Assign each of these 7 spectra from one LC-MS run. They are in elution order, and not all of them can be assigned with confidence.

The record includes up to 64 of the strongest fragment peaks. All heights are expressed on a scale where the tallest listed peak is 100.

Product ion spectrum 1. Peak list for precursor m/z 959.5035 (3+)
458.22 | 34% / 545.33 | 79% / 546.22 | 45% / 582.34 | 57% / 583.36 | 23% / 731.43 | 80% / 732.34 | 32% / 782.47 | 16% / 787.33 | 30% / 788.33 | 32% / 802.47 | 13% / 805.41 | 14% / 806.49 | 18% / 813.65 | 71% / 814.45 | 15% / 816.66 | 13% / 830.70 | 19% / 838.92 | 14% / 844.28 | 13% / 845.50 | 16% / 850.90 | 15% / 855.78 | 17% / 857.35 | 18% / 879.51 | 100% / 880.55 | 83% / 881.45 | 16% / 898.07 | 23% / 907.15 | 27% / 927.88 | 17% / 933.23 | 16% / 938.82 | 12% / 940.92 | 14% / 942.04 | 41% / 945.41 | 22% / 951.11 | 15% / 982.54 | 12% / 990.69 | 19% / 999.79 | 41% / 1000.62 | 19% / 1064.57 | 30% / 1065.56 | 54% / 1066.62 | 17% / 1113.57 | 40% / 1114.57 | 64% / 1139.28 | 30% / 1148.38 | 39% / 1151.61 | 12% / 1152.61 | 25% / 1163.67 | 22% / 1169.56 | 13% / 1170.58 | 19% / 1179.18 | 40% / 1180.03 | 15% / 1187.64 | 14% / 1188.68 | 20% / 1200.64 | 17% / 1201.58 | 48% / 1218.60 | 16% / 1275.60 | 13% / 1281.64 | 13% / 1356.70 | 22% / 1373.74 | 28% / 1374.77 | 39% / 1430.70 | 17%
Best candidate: SVESSSGEAFHVGKTPIVGQPSIPGGPVR
Assignment confidence: strong
Elemental formula: C126H202N36O41 | Theoretical neutral mass: 2875.4828 Da | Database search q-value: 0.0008
Peak identities: 582.34: y_6 | 583.36: y_6 13C | 782.47: y_8 | 830.70: y_17^2 | 857.35: b_17^2 | 879.51: y_9 | 907.15: b_18^2 | 999.79: b_20^2 | 1064.57: y_11 | 1139.28: b_23-H2O^2 | 1148.38: b_23^2 | 1163.67: y_12 | 1187.64: b_24-H2O^2 | 1281.64: y_26^2 | 1373.74: y_14

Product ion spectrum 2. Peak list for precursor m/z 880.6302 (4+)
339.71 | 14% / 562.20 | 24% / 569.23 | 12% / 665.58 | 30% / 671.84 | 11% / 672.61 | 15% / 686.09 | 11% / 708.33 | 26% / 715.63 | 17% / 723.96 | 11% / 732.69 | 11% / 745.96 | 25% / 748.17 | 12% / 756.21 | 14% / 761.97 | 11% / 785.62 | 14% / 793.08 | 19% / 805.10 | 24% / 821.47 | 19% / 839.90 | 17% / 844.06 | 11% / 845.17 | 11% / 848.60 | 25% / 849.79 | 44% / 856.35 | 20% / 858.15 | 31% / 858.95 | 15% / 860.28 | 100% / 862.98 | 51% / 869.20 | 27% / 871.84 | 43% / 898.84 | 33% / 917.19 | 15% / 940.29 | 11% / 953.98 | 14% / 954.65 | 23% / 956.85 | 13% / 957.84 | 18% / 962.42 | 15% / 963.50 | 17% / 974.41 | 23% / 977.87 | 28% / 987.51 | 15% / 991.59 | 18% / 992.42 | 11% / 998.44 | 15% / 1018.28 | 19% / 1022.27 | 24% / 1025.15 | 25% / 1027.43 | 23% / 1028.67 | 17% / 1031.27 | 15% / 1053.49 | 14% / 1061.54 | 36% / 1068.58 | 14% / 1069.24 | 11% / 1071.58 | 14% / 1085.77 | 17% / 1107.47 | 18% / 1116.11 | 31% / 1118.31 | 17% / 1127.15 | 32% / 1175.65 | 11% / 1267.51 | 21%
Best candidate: THTNISESHPN(+0.98)ATFSAVGEASIC(+57.02)EDDWNSGER
Assignment confidence: very weak
Not ruled out: THTN(+0.98)ISESHPNATFSAVGEASIC(+57.02)EDDWNSGER, very weak
Too few site-determining ions to place the modification firmly.
Peak identities (first sequence): 562.20: y_5 | 748.17: y_6 | 862.98: y_15^2 or y_7 | 898.84: b_17^2 | 991.59: y_18^2 or b_19^2 | 1061.54: b_21-H2O^2 | 1107.47: y_9 | 1127.15: b_22^2 | 1267.51: y_10

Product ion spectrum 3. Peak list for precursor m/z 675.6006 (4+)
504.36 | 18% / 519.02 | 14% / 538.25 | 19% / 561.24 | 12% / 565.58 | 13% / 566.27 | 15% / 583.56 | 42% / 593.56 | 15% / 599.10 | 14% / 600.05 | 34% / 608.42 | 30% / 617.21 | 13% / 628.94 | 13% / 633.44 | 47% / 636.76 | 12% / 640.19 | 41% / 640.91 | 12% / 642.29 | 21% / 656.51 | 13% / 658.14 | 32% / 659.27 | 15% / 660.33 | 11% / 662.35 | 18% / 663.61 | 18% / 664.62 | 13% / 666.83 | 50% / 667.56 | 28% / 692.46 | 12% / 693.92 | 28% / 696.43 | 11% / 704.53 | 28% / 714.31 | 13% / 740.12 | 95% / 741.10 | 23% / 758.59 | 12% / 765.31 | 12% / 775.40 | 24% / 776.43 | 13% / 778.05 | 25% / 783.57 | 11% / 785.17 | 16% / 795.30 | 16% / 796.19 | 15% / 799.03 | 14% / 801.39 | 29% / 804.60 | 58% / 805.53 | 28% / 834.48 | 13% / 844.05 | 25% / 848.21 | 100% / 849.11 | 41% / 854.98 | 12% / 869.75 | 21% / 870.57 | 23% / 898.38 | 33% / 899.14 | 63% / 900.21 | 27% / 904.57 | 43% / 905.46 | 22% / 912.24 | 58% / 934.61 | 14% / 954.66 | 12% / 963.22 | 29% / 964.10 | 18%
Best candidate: GLKFN(+0.98)LTETSEAEIHQSFQHLLR
Assignment confidence: strong
Elemental formula: C120H187N33O38 | Theoretical neutral mass: 2698.3715 Da | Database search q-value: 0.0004
Peak identities: 538.25: y_4 | 561.24: b_5 | 583.56: y_9^2 | 704.53: y_11^2 | 740.12: y_12^2 | 775.40: b_7 | 776.43: b_7 13C | 804.60: y_13^2 | 848.21: y_14^2 | 898.38: y_15^2 | 904.57: b_8 | 905.46: b_8 13C | 963.22: y_16^2

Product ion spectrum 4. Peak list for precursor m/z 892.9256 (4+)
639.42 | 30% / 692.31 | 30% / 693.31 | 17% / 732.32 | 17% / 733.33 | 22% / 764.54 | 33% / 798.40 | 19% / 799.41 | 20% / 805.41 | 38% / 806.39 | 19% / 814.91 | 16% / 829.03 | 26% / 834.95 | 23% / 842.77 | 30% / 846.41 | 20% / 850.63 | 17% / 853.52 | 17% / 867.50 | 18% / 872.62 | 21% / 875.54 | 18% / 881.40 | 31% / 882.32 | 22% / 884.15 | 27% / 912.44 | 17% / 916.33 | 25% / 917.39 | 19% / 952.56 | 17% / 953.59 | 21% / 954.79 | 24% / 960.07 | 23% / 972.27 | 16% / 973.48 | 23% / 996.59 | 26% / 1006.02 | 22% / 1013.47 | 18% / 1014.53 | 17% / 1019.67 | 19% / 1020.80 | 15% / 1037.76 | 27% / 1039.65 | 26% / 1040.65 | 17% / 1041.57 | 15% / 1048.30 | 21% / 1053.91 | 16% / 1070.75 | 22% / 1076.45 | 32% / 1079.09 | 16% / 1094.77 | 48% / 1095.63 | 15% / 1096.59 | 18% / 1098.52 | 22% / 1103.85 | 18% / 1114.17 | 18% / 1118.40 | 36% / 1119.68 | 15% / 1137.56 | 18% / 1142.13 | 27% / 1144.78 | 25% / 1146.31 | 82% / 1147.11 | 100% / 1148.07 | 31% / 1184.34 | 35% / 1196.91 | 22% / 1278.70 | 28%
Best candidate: HNVYIN(+0.98)GITYTPVSSTNEKDMYSFLEDMGLK picked at isotope +1
Assignment confidence: weak
Not ruled out: HNVYIN(+0.98)GITYTPVSSTN(+0.98)EKDMYSFLEDMGLK, very weak; HN(+0.98)VYINGITYTPVSSTN(+0.98)EKDMYSFLEDMGLK, very weak
Peak identities (first sequence): 639.42: b_11^2 | 692.31: y_6 | 693.31: y_6 13C | 764.54: y_20^3 | 799.41: b_7 | 805.41: y_7 | 806.39: y_7 13C | 912.44: b_8 | 952.56: y_8 | 1013.47: b_9 | 1039.65: y_9 | 1040.65: y_9 13C | 1048.30: y_18^2 | 1118.40: b_20^2 | 1146.31: y_20^2

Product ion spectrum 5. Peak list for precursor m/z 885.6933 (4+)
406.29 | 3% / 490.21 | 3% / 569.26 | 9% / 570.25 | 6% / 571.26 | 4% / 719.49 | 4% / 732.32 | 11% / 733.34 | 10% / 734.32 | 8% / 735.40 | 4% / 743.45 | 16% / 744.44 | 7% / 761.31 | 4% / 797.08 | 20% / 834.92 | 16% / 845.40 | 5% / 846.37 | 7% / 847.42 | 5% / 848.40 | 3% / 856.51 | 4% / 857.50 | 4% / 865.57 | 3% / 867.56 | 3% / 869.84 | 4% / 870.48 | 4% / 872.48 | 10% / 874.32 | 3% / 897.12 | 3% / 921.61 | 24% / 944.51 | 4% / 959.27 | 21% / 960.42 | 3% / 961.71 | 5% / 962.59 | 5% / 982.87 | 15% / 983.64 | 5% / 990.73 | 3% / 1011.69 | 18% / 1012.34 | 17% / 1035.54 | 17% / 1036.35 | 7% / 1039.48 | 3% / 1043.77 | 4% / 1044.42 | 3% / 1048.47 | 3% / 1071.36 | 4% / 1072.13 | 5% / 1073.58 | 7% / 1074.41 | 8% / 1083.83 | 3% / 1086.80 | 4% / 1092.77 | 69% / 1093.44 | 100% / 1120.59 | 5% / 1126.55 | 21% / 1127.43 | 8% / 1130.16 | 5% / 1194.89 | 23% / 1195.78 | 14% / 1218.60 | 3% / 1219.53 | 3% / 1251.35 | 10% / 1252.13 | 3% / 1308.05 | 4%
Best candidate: YTGN(+0.98)ASALFILPDQDKM(+15.99)EEVEAMLLPETLKR
Assignment confidence: weak
Not ruled out: YTGNASALFILPDQ(+0.98)DKM(+15.99)EEVEAMLLPETLKR, very weak; YTGN(+0.98)ASALFILPDQDKMEEVEAM(+15.99)LLPETLKR, very weak
Too few site-determining ions to place the modification firmly.
Peak identities (first sequence): 490.21: b_5-H2O | 743.45: y_6 | 744.44: y_6 13C | 761.31: b_8-H2O | 797.08: y_20^3 | 856.51: y_7 | 872.48: y_22^3 | 982.87: y_25^3 | 1011.69: y_26^3 | 1035.54: y_27^3 | 1039.48: b_10 | 1092.77: y_29^3 | 1126.55: y_30^3 | 1194.89: y_20^2 | 1251.35: y_21^2

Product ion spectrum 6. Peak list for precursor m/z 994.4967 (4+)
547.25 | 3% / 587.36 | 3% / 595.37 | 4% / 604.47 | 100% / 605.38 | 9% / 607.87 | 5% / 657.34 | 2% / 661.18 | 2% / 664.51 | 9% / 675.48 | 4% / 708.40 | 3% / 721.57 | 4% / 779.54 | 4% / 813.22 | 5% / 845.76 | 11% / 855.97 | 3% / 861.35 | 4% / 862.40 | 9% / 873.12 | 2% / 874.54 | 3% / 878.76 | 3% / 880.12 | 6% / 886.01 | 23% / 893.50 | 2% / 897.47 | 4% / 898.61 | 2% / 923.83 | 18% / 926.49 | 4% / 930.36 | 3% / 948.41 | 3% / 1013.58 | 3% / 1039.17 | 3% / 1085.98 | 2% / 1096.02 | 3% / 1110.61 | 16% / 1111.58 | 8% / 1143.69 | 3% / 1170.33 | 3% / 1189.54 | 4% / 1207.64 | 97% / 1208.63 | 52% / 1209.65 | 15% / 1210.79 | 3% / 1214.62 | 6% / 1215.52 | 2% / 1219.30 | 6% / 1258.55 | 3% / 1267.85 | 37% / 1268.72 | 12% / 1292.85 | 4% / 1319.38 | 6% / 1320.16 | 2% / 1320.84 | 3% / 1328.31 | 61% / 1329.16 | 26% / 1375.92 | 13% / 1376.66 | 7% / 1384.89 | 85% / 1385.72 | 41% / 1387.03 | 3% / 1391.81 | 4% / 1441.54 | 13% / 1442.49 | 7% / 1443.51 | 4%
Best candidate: GLTFQQN(+0.98)ASSM(+15.99)C(+57.02)VPDQDTAIRVFAIPPSFASIFLTK
Assignment confidence: moderate
Not ruled out: GLTFQQ(+0.98)NASSM(+15.99)C(+57.02)VPDQDTAIRVFAIPPSFASIFLTK, very weak
Too few site-determining ions to place the modification firmly.
Peak identities (first sequence): 547.25: b_5 | 604.47: y_11^2 | 657.34: b_6-H2O | 675.48: b_6 | 708.40: y_6 | 779.54: y_7 | 845.76: y_23^3 | 861.35: b_8 | 926.49: y_8 | 930.36: b_9-H2O | 948.41: b_9 | 1013.58: y_9 | 1110.61: y_10 | 1111.58: y_10 13C | 1207.64: y_11 | 1208.63: y_11 13C | 1267.85: y_23^2 | 1320.84: y_12 | 1328.31: b_24^2 | 1384.89: b_25^2 | 1391.81: y_13 | 1441.54: b_13 | 1442.49: b_13 13C

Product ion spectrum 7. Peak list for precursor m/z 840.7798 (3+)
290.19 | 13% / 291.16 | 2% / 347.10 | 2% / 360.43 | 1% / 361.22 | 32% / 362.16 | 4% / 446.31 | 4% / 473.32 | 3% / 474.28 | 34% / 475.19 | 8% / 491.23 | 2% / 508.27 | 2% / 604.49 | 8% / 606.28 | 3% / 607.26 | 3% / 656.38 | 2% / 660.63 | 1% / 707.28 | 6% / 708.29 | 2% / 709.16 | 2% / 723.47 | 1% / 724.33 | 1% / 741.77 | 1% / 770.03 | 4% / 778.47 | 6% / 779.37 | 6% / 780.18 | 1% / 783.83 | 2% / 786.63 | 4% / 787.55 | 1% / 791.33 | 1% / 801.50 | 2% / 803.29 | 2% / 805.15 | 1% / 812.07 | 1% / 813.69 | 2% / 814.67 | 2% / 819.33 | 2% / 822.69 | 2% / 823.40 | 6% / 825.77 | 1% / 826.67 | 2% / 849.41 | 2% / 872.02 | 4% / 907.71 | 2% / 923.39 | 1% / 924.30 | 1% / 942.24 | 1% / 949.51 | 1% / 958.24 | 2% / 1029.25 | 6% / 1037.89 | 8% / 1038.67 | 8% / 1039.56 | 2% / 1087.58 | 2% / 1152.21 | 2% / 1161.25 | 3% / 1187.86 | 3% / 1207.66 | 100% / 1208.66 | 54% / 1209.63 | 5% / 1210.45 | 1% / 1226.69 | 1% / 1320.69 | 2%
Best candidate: unknown

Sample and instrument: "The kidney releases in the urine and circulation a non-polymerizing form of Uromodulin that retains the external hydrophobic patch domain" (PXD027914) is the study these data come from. Derived from Homo sapiens. Digestion enzyme: trypsin. The experiment used CID for fragmentation. Fragment tolerance: 0.5 m/z.